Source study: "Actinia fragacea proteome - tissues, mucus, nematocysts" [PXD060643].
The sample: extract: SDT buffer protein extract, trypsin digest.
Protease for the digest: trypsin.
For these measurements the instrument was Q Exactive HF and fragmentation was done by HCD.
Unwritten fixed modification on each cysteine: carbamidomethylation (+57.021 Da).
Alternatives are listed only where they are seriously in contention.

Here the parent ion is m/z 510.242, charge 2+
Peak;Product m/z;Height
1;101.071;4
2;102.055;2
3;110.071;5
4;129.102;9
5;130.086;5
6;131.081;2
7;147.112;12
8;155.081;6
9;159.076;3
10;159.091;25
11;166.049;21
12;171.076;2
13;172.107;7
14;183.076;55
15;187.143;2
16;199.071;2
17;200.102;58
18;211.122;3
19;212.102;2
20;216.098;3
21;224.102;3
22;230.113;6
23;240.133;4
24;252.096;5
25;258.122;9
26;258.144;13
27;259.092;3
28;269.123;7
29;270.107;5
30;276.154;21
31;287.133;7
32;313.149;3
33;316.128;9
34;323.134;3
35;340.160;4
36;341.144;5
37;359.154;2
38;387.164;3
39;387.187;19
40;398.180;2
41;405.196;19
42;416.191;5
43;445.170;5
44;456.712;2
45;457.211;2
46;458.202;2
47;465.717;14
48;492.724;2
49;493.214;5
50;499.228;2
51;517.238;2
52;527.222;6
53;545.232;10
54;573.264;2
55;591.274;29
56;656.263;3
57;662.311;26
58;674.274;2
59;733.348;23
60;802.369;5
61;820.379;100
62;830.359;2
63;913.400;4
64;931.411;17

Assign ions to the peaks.
101.071 Imm-Q
102.055 Imm-E
129.102 y1-18
130.086 y1-17
131.081 internal SA-28
147.112 y1
159.076 internal SA
159.091 Imm-W
172.107 a2
183.076 b2-17
200.102 b2
212.102 internal SAA-18
216.098 internal QS
230.113 internal SAA
258.122 internal AW
258.144 y2-18
259.092 internal EE
269.123 b3-18
270.107 b3-17
276.154 y2
287.133 b3
316.128 internal WE
340.160 b4-18
341.144 b4-17
387.164 internal AWE
387.187 y3-18
405.196 y3
416.191 internal SAAW
445.170 internal WEE
458.202 internal AAWE
465.717 y8-18(2+)
573.264 y4-18
591.274 y4
662.311 y5
733.348 y6
802.369 y7-18
820.379 y7
931.411 y8-17

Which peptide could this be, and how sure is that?
1. AQSAAWEEK [near certain, 99%]

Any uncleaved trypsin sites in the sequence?
Count: 0.

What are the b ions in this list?
b2 and b3.